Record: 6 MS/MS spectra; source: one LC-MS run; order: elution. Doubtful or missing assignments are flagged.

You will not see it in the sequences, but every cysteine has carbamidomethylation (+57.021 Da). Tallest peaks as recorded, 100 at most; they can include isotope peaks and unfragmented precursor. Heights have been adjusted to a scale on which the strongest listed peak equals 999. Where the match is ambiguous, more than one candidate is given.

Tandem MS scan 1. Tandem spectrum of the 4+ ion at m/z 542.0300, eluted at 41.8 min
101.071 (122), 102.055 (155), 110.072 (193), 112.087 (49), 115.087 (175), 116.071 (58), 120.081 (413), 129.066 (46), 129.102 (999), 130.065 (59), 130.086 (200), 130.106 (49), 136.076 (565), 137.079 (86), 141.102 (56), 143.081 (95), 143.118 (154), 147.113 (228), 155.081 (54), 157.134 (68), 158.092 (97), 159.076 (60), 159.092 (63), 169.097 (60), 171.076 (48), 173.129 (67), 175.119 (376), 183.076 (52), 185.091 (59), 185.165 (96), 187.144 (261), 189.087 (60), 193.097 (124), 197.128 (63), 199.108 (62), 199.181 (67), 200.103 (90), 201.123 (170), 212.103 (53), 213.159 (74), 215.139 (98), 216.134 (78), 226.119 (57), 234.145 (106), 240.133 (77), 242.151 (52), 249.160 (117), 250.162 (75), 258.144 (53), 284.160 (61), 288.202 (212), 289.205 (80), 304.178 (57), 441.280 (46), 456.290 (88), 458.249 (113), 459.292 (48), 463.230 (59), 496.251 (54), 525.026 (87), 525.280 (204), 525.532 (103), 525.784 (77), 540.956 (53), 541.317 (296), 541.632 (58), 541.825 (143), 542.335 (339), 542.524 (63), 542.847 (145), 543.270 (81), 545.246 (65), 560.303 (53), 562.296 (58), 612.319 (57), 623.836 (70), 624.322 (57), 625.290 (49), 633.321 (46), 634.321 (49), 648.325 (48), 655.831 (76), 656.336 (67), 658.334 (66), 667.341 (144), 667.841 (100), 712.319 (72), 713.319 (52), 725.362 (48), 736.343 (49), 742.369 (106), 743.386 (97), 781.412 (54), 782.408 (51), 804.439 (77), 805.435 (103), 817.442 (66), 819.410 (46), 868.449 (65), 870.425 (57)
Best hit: AQKLADDLSTLQEKM(+15.99)AATSK, 0.90
Intensity explained: 26%
Fragment assignments: y1 147.113 | y2 234.145 | y11^2+ 612.319 | y12^2+ 655.831 | b2 200.103 | b4 441.280 | b7 742.369 | y1-18 129.102 | y1-17 130.086 | y2-18 216.134 | y3-18^2+ 159.092 | y6-64 560.303 | y8-64 817.442 | y9-18^2+ 496.251 | y12-64^2+ 623.836 | b2-17 183.076 | b9-17^2+ 463.230 | b12-17^2+ 634.321 | immonium Q 101.071 | immonium E 102.055 | y1-18 M+1 130.106 | y12^2+ M+1 656.336

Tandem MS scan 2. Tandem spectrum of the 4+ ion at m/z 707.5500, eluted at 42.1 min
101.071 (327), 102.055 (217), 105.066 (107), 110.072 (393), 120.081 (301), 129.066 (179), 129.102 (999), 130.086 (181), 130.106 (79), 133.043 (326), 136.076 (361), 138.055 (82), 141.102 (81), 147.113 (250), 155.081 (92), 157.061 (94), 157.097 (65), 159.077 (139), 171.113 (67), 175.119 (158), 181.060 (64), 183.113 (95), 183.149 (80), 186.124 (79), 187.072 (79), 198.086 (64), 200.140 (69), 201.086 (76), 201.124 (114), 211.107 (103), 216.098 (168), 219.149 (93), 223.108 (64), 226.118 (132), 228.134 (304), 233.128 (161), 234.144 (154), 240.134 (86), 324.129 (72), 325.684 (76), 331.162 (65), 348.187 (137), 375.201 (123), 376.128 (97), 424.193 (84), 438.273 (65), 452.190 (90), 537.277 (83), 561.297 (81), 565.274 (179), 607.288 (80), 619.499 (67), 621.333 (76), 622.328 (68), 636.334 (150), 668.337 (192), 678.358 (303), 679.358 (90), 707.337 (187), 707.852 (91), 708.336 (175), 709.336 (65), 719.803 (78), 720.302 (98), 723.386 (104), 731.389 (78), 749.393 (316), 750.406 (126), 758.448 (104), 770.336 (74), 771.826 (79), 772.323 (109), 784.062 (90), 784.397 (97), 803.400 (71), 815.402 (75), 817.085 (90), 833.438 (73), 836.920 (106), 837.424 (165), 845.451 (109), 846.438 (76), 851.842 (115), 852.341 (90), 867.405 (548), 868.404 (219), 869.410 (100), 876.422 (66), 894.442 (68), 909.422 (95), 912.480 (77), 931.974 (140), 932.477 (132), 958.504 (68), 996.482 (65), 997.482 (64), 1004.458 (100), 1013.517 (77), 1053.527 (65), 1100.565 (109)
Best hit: GAEGHLLACSQCSQCYHPYCVNSK as its M+1 isotope, 0.65; or GAEGHLLACSQ(+0.98)CSQCYHPYCVNSK, 0.25
Fragment assignments (best match): y1 147.113 | y2 234.144 | y3 348.187 | y5 607.288 | y7 867.405 | y8 1004.458 | y12^2+ 771.826 | y13^2+ 851.842 | b2 129.066 | b5 452.190 | b6 565.274 | b7 678.358 | b8 749.393 | b8^2+ 375.201 | b9 909.422 | y1-18 129.102 | y1-17 130.086 | y3-17 331.162 | y11-17^2+ 719.803 | b8-18 731.389 | a2 101.071 | a5 424.193 | a6 537.277 | int(EGH) 324.129 | int(CSQ) 376.128 | immonium E 102.055 | immonium H 110.072 | immonium C(cam) 133.043 | immonium Y 136.076 | y1-18 M+1 130.106 | b7 M+1 679.358 | y11-17^2+ M+1 720.302 | y12^2+ M+1 772.323 | y13^2+ M+1 852.341 | y7 M+1 868.404 | y7 M+2 869.410

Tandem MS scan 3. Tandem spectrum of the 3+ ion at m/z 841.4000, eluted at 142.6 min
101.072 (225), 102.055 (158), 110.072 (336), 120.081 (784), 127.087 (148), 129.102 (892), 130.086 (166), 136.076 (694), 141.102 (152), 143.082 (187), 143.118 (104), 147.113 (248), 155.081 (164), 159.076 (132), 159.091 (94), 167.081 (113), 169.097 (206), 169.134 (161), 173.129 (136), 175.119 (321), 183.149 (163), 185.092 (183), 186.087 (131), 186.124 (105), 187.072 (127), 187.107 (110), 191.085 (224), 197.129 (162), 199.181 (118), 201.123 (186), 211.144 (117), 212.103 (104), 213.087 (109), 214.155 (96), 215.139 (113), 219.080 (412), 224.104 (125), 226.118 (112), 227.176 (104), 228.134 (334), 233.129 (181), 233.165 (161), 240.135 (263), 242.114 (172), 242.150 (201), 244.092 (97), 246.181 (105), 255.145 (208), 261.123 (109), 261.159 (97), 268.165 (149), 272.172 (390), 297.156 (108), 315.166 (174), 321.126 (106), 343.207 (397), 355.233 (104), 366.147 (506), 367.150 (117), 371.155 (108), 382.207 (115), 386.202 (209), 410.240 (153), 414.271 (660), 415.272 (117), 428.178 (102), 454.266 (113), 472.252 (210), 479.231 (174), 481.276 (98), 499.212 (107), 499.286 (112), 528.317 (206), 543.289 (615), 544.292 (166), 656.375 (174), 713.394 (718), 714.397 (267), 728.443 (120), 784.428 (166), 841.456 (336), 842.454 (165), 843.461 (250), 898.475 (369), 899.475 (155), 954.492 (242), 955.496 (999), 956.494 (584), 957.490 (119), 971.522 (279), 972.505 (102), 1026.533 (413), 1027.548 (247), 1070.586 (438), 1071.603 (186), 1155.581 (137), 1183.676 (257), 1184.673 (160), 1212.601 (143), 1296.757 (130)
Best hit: SMFLQMGTTAGPSGEAGGGAGLAEAPR as its M+1 isotope, 0.90
Intensity explained: 45%
Fragment assignments: y1 175.119 | y2 272.172 | y3 343.207 | y4 472.252 | y5 543.289 | y6 656.375 | y7 713.394 | y8 784.428 | y10 898.475 | y11 955.496 | y12 1026.533 | y13 1155.581 | y14 1212.601 | b2 219.080 | b3 366.147 | b4 479.231 | y2-17 255.145 | a2 191.085 | int(AGG) 186.087 | int(GPS-18) 224.104 | int(AGP) 226.118 | int(GPS) 242.114 | int(AGL) 242.150 | int(PSGE) 371.155 | int(PSGEAG) 499.212 | immonium Q 101.072 | immonium E 102.055 | immonium F 120.081 | b3 M+1 367.150 | y5 M+1 544.292 | y7 M+1 714.397 | y10 M+1 899.475 | y11 M+1 956.494 | y11 M+2 957.490

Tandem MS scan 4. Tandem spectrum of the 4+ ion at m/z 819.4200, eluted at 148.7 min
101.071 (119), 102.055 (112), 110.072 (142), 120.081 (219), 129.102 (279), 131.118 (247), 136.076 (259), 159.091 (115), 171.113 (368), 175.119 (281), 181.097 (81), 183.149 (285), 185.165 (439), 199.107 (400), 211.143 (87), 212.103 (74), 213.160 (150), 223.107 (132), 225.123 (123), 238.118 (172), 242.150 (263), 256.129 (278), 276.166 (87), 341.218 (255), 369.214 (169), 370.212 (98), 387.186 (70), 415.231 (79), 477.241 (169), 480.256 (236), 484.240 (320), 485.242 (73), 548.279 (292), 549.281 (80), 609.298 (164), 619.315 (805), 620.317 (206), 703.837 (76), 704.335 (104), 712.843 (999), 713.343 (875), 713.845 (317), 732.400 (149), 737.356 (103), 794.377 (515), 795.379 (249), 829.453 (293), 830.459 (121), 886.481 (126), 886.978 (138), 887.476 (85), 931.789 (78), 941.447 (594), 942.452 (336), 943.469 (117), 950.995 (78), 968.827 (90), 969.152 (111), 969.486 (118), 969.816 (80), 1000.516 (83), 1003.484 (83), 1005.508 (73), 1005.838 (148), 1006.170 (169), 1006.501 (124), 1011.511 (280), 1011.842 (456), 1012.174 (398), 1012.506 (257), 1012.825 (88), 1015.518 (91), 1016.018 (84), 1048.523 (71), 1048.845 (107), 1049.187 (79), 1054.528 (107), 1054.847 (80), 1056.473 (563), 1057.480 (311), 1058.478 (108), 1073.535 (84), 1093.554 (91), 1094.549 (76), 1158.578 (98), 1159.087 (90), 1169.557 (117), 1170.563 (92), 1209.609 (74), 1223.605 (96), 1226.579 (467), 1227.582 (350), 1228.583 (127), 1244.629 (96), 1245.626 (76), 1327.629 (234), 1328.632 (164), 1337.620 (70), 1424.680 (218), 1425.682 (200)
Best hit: LQQLFRDVEDEETWIREKEPIAASTNR as its M+1 isotope, 0.90
Intensity explained: 32%
Fragment assignments: y1 175.119 | y4 477.241 | y5 548.279 | y6 619.315 | y7 732.400 | y8 829.453 | y8^2+ 415.231 | y15^2+ 886.481 | y16^2+ 950.995 | y17^2+ 1015.518 | y24^3+ 968.827 | y25^3+ 1011.511 | b2 242.150 | b3 370.212 | b10 1244.629 | b18^2+ 1158.578 | b2-17 225.123 | int(EKE) 387.186 | int(EKEP) 484.240 | immonium Q 101.071 | immonium E 102.055 | immonium F 120.081 | immonium W 159.091 | int(EKEP) M+1 485.242 | y5 M+1 549.281 | y6 M+1 620.317 | y8 M+1 830.459 | y15^2+ M+1 886.978 | y15^2+ M+2 887.476 | y25^3+ M+1 1011.842 | y25^3+ M+2 1012.174 | y25^3+ M+3 1012.506 | y17^2+ M+1 1016.018 | b18^2+ M+1 1159.087 | b10 M+1 1245.626

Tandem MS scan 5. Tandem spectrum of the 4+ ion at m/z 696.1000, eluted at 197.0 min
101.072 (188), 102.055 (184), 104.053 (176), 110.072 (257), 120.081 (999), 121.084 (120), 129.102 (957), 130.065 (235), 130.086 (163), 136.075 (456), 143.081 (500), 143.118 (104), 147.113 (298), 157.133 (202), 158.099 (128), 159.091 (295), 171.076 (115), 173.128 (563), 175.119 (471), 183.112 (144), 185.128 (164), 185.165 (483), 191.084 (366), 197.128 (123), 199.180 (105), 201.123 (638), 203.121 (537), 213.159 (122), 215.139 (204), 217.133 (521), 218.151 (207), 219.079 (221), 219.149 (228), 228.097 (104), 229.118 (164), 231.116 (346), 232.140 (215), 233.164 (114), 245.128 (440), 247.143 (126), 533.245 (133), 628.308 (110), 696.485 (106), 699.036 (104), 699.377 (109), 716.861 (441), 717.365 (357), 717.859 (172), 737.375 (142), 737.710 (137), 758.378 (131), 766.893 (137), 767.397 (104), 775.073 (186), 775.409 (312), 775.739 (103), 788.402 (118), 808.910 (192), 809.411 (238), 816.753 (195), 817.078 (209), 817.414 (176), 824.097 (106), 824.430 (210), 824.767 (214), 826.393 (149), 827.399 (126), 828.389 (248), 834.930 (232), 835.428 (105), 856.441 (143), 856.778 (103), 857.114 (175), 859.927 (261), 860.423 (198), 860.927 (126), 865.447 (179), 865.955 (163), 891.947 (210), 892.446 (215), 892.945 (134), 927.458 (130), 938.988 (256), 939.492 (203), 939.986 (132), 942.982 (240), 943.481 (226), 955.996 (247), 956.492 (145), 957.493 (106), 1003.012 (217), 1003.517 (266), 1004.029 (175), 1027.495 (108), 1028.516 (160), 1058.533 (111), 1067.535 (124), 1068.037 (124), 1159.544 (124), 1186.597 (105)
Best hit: SMIGSTAQQFLTFLSHRGEETGNIR as its M+1 isotope, 0.80; or SMIGSTAQ(+0.98)QFLTFLSHRGEETGNIR, 0.10
Fragment assignments (best match): y1 175.119 | y11^2+ 628.308 | y13^2+ 758.378 | y14^2+ 808.910 | y15^2+ 865.447 | y16^2+ 938.988 | y17^2+ 1003.012 | b2 219.079 | y15-18^2+ 856.441 | y18-17^2+ 1058.533 | a2 191.084 | parent^3+ 927.458 | immonium Q 101.072 | immonium E 102.055 | immonium M 104.053 | immonium H 110.072 | immonium F 120.081 | immonium F M+1 121.084 | y14^2+ M+1 809.411 | y15^2+ M+1 865.955 | y16^2+ M+1 939.492 | y16^2+ M+2 939.986 | y17^2+ M+1 1003.517

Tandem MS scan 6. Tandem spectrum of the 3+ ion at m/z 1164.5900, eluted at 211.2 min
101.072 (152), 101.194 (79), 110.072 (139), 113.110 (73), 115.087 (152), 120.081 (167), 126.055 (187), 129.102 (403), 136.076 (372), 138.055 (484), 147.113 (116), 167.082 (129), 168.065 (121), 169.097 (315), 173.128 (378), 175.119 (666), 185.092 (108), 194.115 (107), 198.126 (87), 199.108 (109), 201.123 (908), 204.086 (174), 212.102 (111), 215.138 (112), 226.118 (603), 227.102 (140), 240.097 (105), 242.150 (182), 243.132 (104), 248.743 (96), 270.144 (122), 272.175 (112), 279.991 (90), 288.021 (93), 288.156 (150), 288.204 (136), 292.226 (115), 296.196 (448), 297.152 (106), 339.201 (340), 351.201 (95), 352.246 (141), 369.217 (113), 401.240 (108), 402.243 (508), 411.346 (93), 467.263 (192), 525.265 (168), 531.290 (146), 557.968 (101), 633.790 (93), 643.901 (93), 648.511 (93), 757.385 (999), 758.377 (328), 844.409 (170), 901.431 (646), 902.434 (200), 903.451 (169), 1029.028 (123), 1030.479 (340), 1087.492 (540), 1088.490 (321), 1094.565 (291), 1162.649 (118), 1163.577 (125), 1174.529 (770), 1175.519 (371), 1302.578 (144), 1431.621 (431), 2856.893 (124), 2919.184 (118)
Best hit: LSLSPALQDALHTFPQLQVEQSGEGSPEEGAVR as its M+1 isotope, 0.90
Intensity explained: 64%
Fragment assignments: y1 175.119 | y4 402.243 | y5 531.290 | y7 757.385 | y8 844.409 | y9 901.431 | y10 1030.479 | y11 1087.492 | y12 1174.529 | y13 1302.578 | y14 1431.621 | b2 201.123 | b4 401.240 | b3-18 296.196 | a2 173.128 | int(SP-18) 167.082 | int(PA) 169.097 | int(SP) 185.092 | int(PE-28) 199.108 | int(PQ) 226.118 | int(PE) 227.102 | int(LQ) 242.150 | int(SLS-18) 270.144 | int(SLS) 288.156 | int(PQL) 339.201 | int(PQLQ) 467.263 | int(PALQD) 525.265 | immonium Q 101.072 | immonium H 110.072 | immonium F 120.081 | y9 M+1 902.434 | y11 M+1 1088.490

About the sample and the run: Biological source: Homo sapiens. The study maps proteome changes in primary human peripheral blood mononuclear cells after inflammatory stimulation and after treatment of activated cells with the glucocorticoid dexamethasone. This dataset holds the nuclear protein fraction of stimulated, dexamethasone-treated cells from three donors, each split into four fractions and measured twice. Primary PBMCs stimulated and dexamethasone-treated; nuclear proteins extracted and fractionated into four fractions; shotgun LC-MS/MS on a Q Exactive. Recorded for this sample: material: peripheral blood mononuclear cells; treatment: inflammatory stimulation plus dexamethasone; extract: nuclear proteins; method: Q Exactive LC-MS/MS. Digestion of the proteins employed trypsin. Precursors were fragmented using HCD.